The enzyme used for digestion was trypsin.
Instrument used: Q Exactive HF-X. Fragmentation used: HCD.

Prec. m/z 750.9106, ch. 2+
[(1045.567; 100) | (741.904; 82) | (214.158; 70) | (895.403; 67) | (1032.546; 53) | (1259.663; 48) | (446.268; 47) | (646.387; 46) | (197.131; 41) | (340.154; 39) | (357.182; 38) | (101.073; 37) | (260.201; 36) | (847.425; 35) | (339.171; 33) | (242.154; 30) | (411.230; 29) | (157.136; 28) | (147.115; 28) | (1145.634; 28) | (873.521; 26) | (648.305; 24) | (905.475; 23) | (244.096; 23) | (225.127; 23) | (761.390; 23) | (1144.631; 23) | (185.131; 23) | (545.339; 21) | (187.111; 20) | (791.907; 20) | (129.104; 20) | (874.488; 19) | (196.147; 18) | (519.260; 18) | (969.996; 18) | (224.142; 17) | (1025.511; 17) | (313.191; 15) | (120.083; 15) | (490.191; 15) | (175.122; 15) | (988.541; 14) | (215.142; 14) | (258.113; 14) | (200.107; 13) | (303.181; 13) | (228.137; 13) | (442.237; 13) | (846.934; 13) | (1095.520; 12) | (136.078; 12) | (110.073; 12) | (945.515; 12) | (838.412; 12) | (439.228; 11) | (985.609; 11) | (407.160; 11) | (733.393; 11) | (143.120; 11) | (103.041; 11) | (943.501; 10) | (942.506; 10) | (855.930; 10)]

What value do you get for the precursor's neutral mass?
A neutral mass of 1499.807 Da follows from (m/z − 1.00728) × 2.

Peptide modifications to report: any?
No, none.

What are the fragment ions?
147.115 y1 +K
260.201 y2 +I
446.268 y4 +GE
545.339 y5 +V
646.387 y6 +T
873.521 y8 +NI
988.541 y9 +D
1045.567 y10 +G
1144.631 y11 +V
1259.663 y12 +D
242.154 b2 +QL
357.182 b3 +D
129.104 y1-H2O
224.142 b2-H2O
225.127 b2-NH3
339.171 b3-H2O
340.154 b3-NH3
439.228 b4-NH3
838.412 b8-NH3
101.073 a1
214.158 a2
741.904 precursor-H2O 2+
197.131 int IT-H2O
215.142 int IT
228.137 int NI

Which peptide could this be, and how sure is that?
QLDVGDNITVGEIK, very high
Probable second peptide in the scan: LAQEVQGNEHISALIESEQR [z=3] - y1 175.122, b2 185.131, y2 303.181, b3 313.191, b4 442.237, y4 519.260, y5 648.305, y6 761.390, y8 945.515, y9 1032.546, y10 1145.634